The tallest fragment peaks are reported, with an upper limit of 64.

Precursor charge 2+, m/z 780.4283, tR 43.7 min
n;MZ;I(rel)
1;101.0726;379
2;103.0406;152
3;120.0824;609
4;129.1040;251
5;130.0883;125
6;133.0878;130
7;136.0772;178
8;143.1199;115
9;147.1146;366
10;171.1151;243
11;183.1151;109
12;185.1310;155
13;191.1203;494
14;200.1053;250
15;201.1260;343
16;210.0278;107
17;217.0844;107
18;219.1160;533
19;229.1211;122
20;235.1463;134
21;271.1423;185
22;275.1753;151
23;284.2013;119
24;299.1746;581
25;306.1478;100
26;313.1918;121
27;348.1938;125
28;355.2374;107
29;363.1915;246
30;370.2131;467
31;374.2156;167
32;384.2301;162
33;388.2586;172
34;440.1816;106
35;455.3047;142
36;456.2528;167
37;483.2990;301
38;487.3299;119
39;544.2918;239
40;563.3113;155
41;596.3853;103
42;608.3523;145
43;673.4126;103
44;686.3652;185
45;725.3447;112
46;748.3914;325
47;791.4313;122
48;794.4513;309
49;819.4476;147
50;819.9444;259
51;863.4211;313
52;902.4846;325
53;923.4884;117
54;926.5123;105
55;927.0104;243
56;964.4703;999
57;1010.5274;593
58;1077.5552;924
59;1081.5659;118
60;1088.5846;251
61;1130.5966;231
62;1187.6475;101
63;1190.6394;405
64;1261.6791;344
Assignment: VAQALLTDGQSITDK
Match confidence: 0.99
Modifications: none
Formula: C66H114N18O25
Calculated monoisotopic mass: 1558.8203 Da
Share of listed intensity explained: 55%
Cleavages seen: 10 of 14
Observed mass: 1558.842 Da
Stretches of unproven order: V1-A2, G9-Q10, S11-I12, T13-D14
What each peak is: immonium Q (101.0726), y1-18 (129.1040), y1-17 (130.0883), a2 (143.1199), y1 (147.1146), b2 (171.1151), SI-18 internal (183.1151), AL internal (185.1310), AQ internal (200.1053), SI internal (201.1260), TD internal (217.0844), AQA internal (271.1423), b3 (299.1746), QAL internal (313.1918), y3 (363.1915), b4 (370.2131), AQAL internal (384.2301), a5 (455.3047), b5 (483.2990), y5 (563.3113), b6 (596.3853), y13-18^2+ (686.3652), y7 (748.3914), b8-18 (794.4513), y8 (863.4211), y9 (964.4703), y10 (1077.5552), y11 (1190.6394), y12 (1261.6791)

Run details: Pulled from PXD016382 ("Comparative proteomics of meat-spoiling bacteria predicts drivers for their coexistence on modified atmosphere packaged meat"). Cells lysed in 8 M urea by bead beating, reduced (DTT), alkylated (chloroacetamide), trypsin digested, desalted; nanoLC C18 50 min gradient on Q Exactive HF-X, DDA, HCD, positive mode, label-free quantification. Digestion: trypsin. The fragmentation method was HCD, and the measurements were made on Q Exactive HF-X.